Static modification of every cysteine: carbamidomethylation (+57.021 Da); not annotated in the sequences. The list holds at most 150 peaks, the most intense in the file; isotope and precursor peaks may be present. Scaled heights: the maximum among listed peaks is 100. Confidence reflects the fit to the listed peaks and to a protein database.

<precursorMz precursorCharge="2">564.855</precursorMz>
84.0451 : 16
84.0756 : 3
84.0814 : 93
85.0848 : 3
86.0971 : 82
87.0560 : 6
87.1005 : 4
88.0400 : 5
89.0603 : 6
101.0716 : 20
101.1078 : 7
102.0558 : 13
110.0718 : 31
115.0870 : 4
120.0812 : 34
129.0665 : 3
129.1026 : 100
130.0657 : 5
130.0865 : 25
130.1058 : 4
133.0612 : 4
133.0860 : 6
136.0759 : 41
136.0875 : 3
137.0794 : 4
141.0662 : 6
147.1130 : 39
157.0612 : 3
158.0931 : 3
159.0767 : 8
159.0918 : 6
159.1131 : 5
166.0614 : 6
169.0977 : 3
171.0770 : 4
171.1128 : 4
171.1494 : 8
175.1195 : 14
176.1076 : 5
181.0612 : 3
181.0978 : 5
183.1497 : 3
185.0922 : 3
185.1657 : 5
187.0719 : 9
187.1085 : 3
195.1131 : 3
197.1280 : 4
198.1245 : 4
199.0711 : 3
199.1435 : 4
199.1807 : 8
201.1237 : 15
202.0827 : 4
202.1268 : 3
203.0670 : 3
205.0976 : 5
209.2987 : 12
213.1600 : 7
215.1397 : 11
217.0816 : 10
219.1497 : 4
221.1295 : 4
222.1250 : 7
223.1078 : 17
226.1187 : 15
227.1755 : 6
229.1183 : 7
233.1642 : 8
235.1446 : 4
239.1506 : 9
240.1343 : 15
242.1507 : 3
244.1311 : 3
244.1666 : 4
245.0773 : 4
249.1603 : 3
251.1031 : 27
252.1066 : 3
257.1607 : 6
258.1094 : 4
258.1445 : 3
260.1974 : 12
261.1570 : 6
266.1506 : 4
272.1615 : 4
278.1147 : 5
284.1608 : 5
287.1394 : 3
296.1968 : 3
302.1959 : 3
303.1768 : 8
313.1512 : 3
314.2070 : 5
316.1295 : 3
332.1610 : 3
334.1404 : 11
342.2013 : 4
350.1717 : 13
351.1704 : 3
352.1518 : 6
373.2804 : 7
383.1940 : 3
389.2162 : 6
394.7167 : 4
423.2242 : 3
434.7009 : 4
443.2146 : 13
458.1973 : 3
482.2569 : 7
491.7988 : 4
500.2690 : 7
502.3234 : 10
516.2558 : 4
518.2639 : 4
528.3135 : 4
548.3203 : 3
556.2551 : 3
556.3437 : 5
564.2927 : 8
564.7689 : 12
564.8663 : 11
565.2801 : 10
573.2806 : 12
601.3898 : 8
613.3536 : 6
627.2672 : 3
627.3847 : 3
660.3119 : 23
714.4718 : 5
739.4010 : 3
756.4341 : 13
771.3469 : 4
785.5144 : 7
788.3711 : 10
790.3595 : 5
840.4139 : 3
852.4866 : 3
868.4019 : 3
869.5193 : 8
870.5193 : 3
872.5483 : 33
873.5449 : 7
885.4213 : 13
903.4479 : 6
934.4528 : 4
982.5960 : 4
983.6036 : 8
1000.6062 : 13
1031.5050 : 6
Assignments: imm. E-H2O = 84.0451, imm. K-NH3 = 84.0814, imm. K-NH3 isotope = 85.0848, imm. L/I = 86.0971, imm. L/I isotope = 87.1005, imm. Q = 101.0716, a1 = 101.1078, imm. E = 102.0558, y1-H2O = 129.1026, y1-NH3 = 130.0865, y1-H2O isotope = 130.1058, y1 = 147.1130, b2-H2O = 239.1506, b2-NH3 = 240.1343, b2 = 257.1607, y2 = 260.1974, int(SAL) = 272.1615, int(LVE) = 342.2013, y3 = 373.2804, b9 2+ = 491.7988, y4 = 502.3234, b5 = 528.3135, p-NH3 2+ = 556.3437, y5 = 601.3898, b6 = 627.3847, y6 = 714.4718, b7-NH3 = 739.4010, b7 = 756.4341, y7 = 785.5144, b8-NH3 = 852.4866, b8 = 869.5193, b8 isotope = 870.5193, y8 = 872.5483, y8 isotope = 873.5449, b9 = 982.5960, y9 = 1000.6062
Proposed peptide: KQSALVELLK (0.99)
Modifications: none
Elemental formula: C51H93N13O15
Share of listed intensity explained: 43%
Backbone bonds with an ion: 9 of 9
Neutral mass: 1127.695 Da
Order taken from the database: none

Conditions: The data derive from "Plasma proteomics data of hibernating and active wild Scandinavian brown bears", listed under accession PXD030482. organism=Ursus arctos arctos. Sample conditions: material: blood plasma (EDTA); extract: 50K MWCO filter permeate. The peptides come from proteins digested with trypsin. For these measurements the instrument was Q Exactive HF and fragmentation was done by HCD.